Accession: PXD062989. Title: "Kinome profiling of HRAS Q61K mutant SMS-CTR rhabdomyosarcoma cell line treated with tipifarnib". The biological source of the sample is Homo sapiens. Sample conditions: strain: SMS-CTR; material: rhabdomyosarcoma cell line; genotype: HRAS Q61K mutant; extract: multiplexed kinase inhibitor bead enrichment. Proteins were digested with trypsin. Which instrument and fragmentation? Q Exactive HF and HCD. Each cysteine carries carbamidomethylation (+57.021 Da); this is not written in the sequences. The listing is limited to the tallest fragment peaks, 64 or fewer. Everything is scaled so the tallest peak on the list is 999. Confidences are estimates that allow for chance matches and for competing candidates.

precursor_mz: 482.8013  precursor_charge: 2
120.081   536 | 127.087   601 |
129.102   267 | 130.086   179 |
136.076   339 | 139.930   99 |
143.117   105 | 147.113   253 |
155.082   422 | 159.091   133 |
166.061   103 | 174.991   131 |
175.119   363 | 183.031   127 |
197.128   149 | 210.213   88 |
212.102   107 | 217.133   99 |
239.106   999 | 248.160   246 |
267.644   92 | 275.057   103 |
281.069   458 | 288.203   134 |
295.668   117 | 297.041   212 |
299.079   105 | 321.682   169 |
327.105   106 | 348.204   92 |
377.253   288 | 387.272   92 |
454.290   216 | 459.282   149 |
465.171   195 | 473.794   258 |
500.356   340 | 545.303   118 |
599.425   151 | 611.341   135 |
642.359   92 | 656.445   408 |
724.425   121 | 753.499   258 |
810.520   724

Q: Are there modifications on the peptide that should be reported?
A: None to report.

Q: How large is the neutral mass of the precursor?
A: M = (m/z − 1.00728) × 2 = 963.588 Da.

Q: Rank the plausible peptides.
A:
#1 GPGPGVLVLR - 0.99

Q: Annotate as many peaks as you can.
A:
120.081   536 n/a | 127.087   601 a2 |
129.102   267 n/a | 130.086   179 n/a |
136.076   339 n/a | 139.930   99 n/a |
143.117   105 n/a | 147.113   253 n/a |
155.082   422 b2 | 159.091   133 n/a |
166.061   103 n/a | 174.991   131 n/a |
175.119   363 y1 | 183.031   127 n/a |
197.128   149 n/a | 210.213   88 n/a |
212.102   107 b3 | 217.133   99 n/a |
239.106   999 n/a | 248.160   246 n/a |
267.644   92 n/a | 275.057   103 n/a |
281.069   458 n/a | 288.203   134 y2 |
295.668   117 n/a | 297.041   212 n/a |
299.079   105 n/a | 321.682   169 n/a |
327.105   106 n/a | 348.204   92 n/a |
377.253   288 y7 2+ | 387.272   92 y3 |
454.290   216 y9 2+ | 459.282   149 n/a |
465.171   195 n/a | 473.794   258 precursor-H2O 2+ |
500.356   340 y4 | 545.303   118 n/a |
599.425   151 y5 | 611.341   135 n/a |
642.359   92 n/a | 656.445   408 y6 |
724.425   121 n/a | 753.499   258 y7 |
810.520   724 y8

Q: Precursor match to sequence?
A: Calculated m/z 482.8006 implies an error of +1.6 ppm.

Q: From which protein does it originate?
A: Insulin-like growth factor 1 receptor (IGF1R, P08069), residues 1328 to 1337.

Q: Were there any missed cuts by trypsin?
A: None present.

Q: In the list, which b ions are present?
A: b2 and b3.